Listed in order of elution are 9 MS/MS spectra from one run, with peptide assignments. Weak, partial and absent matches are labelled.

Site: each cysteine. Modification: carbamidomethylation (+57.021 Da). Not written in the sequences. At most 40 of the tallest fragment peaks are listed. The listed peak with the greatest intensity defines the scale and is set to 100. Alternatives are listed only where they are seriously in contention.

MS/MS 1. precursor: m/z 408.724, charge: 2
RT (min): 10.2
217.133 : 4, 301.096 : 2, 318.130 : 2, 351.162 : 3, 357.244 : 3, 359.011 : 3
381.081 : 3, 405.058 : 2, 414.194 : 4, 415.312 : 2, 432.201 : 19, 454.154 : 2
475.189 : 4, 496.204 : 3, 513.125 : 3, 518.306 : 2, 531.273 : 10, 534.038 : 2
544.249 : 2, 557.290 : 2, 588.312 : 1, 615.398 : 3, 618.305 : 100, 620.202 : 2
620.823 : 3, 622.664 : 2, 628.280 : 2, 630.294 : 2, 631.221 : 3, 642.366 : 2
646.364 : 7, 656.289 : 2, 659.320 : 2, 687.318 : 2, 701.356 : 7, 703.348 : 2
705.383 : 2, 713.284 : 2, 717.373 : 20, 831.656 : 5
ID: VVSVPCR
Estimated confidence: very likely, 90%
Fragment assignments: 414.194 = y3-H2O, 432.201 = y3, 531.273 = y4, 618.305 = y5, 717.373 = y6

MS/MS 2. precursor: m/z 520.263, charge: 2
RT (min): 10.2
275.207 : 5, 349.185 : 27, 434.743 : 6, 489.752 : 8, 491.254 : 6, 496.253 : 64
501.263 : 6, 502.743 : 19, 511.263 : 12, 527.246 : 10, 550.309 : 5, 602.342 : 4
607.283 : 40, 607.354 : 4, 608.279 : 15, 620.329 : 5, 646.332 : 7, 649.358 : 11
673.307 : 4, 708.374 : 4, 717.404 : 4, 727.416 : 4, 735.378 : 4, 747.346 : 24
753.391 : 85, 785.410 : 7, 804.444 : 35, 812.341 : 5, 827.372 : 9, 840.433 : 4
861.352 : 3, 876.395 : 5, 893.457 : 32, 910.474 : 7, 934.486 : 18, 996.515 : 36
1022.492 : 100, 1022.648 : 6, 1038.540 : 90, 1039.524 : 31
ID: unassigned

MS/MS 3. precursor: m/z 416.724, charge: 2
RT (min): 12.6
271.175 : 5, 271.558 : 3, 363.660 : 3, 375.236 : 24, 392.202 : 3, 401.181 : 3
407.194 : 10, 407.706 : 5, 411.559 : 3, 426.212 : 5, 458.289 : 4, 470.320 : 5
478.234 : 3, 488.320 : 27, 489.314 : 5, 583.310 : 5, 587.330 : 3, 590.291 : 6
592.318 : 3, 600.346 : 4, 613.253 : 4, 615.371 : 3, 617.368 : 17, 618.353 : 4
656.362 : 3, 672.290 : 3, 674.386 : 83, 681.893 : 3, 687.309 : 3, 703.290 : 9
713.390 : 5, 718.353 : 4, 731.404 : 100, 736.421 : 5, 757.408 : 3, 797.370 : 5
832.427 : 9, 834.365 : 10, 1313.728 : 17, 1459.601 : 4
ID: TGGELSLR
Estimated confidence: very likely, 90%
Fragment assignments: 271.175 = y2-NH3, 375.236 = y3, 488.320 = y4, 617.368 = y5, 674.386 = y6, 713.390 = y7-H2O, 731.404 = y7

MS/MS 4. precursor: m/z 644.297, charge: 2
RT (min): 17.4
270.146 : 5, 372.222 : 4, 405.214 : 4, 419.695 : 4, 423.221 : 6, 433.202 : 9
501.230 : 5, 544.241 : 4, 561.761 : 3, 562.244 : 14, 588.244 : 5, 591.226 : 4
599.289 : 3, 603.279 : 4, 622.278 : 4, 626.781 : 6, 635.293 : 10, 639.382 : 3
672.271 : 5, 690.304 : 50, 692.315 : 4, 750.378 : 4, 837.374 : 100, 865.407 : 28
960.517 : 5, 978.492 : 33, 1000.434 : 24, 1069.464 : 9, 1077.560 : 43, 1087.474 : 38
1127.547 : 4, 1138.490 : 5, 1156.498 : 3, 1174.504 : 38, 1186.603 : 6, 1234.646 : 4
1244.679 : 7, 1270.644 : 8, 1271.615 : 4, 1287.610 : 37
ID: LSSYFQEEER
Estimated confidence: near certain, 99%
Fragment assignments: 270.146 = b3-H2O, 433.202 = y3, 544.241 = y8++, 562.244 = y4, 635.293 = p-H2O++, 690.304 = y5, 837.374 = y6, 1000.434 = y7, 1069.464 = y8-H2O, 1087.474 = y8, 1156.498 = y9-H2O, 1174.504 = y9

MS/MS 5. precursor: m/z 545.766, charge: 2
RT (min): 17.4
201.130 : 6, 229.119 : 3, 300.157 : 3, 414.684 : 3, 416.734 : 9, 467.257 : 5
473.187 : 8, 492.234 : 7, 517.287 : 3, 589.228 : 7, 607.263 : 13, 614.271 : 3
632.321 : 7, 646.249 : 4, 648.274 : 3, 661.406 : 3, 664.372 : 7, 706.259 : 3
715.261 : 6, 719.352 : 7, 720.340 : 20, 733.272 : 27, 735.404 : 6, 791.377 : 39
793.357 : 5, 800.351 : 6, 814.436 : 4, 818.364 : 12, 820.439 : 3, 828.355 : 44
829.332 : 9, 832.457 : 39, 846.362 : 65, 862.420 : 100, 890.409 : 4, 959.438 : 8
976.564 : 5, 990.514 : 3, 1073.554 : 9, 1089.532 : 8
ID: DIAAIDDETK
Estimated confidence: very likely, 90%
Fragment assignments: 229.119 = b2, 300.157 = b3, 473.187 = int IDDE, 492.234 = y4, 607.263 = y5, 720.340 = y6, 791.377 = y7, 862.420 = y8

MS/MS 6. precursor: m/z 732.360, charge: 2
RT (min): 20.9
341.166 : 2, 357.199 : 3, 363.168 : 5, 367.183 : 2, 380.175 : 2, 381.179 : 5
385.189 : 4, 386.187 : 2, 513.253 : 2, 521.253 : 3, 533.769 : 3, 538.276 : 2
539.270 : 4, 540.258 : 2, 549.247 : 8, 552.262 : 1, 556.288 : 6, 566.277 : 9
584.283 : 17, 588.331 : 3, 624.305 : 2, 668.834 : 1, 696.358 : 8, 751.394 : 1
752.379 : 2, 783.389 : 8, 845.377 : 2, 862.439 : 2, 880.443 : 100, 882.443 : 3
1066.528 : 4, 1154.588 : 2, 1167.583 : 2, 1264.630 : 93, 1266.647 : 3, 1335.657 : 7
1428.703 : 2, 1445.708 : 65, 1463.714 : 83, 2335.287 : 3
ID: none found

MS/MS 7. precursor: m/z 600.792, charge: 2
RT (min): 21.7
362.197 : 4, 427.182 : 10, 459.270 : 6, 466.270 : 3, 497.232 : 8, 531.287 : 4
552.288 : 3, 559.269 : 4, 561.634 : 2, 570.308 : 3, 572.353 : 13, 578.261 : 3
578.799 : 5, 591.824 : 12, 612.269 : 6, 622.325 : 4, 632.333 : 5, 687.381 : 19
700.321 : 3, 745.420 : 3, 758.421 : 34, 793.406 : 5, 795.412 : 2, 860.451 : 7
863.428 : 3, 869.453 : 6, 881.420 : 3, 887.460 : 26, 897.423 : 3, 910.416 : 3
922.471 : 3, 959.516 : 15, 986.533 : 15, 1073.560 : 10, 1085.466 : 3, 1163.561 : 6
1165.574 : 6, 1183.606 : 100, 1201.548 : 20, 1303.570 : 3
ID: unknown

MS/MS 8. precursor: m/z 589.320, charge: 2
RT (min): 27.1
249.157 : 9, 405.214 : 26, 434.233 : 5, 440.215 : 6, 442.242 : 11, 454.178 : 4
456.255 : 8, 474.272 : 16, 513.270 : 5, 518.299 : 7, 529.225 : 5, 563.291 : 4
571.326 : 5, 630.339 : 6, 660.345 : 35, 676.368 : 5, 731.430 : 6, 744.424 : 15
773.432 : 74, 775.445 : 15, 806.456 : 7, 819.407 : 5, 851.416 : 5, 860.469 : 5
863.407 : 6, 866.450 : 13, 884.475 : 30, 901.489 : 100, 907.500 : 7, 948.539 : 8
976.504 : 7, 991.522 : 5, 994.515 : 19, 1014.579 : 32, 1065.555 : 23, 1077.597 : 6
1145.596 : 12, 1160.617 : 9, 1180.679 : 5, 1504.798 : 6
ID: YLQLWQQAK
Estimated confidence: very likely, 95%
Fragment assignments: 249.157 = a2, 405.214 = b3, 456.255 = y4-H2O, 474.272 = y4, 518.299 = b4, 660.345 = y5, 773.432 = y6, 884.475 = y7-NH3, 901.489 = y7, 1014.579 = y8

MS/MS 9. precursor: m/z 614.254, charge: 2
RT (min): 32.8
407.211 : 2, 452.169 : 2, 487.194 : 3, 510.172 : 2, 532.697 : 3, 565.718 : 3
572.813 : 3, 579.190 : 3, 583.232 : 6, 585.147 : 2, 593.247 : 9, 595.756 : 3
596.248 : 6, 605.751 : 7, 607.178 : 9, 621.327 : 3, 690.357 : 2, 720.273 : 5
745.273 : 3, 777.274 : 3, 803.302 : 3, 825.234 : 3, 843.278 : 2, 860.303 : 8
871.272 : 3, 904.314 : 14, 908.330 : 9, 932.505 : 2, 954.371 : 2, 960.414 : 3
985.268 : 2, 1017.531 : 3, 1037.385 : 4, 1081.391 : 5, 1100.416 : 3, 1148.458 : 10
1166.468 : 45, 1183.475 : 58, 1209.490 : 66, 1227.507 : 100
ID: not identified

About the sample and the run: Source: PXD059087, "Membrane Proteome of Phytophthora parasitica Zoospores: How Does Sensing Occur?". Sample origin: Phytophthora nicotianae. Experimental condition: material: zoospore cell body membrane fraction; time: zoospore stage; medium: V8 liquid medium, then 2% water agar for 7 days, zoospores released in water; extract: membrane-enriched (Mem-PER), SDS-PAGE gel band in-gel tryptic digest. Proteolysis: trypsin. Instrument of acquisition: timsTOF Pro.